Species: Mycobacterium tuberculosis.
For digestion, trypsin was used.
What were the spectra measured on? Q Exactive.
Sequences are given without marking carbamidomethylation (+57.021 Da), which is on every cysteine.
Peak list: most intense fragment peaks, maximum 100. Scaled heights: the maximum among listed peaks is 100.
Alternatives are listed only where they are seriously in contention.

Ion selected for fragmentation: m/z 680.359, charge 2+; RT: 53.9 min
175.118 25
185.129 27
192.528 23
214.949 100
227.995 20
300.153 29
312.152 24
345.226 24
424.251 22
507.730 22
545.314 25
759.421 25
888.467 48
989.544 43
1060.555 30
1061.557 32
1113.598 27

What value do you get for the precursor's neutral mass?
It comes to 1358.703 Da, via (m/z − 1.00728) × 2.

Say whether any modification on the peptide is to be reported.
None.

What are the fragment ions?
* 175.118 = y1
* 345.226 = y3
* 545.314 = y5
* 759.421 = y7
* 888.467 = y8
* 989.544 = y9
* 1060.555 = y10
* 300.153 = b3
* 185.129 = internal IA
* 1061.557 = y10 isotope

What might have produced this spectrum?
ADIATETLAEGLR (0.99)